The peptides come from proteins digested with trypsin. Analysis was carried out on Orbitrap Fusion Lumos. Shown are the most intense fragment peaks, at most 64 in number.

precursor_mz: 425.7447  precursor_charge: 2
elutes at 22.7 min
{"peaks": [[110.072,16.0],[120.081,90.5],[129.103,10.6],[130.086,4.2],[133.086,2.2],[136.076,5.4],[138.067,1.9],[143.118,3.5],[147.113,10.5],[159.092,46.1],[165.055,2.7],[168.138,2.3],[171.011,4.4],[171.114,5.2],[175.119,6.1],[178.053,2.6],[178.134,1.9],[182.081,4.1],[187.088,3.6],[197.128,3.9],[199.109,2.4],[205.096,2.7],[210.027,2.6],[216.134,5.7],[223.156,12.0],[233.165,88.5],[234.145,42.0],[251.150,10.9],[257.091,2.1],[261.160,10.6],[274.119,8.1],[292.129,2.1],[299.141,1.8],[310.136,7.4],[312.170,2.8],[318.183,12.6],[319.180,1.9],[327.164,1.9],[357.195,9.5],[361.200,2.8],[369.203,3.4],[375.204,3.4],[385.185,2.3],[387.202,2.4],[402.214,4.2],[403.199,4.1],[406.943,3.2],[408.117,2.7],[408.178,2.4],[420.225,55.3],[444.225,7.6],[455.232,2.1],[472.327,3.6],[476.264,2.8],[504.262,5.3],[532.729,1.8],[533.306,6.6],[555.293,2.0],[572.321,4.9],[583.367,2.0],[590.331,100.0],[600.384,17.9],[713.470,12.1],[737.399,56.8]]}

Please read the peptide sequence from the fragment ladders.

With m/z 425.7447 and charge 2+, the precursor has a neutral mass of 849.475 Da.

The y-ion series, read from the C-terminus, with a start of 19.018 (water plus a proton):
y1 147.113: +128.095 = K
y2 234.145: +87.032 = S
y3 420.225: +186.080 = W
y4 533.306: +113.081 = L/I
y5 590.331: +57.025 = G
y6 737.399: +147.068 = F
From the last y ion to the intact peptide (MH+): 113.08 = L/I

b series, N-terminal residue first, counted from a proton (1.007):
b2 261.160: +260.153 = a mass that would fit F + L/I
b3 318.183: +57.023 = G

The matching sequence is LFGIWSK, which has a calculated mass of 849.475 Da. The steps do not tell L from I, so the letters chosen there are not shown by the ladders.

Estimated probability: 99%
Assigned peaks:
- 120.081: imm(F)
- 129.103: y1-H2O
- 130.086: y1-NH3
- 143.118: int(GI-CO)
- 147.113: y1
- 159.092: imm(W)
- 171.114: int(GI)
- 205.096: int(FG)
- 216.134: y2-H2O
- 233.165: a2
- 234.145: y2
- 261.160: b2
- 274.119: int(WS)
- 318.183: b3
- 357.195: int(GIW)
- 369.203: y6(2+)
- 387.202: int(IWS)
- 402.214: y3-H2O
- 403.199: y3-NH3
- 420.225: y3
- 444.225: int(GIWS)
- 504.262: int(FGIW)
- 533.306: y4
- 572.321: y5-H2O
- 590.331: y5
- 737.399: y6